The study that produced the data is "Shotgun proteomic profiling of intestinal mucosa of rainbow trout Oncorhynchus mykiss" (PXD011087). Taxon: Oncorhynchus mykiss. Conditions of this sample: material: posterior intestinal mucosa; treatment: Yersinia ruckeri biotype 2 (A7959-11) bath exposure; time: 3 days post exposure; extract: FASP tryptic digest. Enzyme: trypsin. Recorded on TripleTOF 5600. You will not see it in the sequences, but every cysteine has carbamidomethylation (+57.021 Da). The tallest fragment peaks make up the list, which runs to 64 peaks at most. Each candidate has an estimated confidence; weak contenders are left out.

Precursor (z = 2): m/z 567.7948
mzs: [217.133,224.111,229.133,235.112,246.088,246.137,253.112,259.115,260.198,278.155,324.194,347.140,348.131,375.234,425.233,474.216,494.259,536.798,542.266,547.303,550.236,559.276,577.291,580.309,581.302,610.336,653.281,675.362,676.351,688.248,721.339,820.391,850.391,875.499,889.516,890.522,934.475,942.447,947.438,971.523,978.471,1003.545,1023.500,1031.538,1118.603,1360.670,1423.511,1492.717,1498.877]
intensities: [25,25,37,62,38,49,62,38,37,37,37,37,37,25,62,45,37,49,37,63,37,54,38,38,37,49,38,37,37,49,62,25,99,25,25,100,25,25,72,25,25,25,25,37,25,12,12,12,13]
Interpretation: NMTLQLGETK (90%)
Modified residues: none; Molecular formula: C47H83N13O17S; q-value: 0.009
Fragment ions: 547.303 [y5+], 675.362 [y6+], 246.088 [b2+], 347.140 [b3+], 559.276 [prec-NH3++]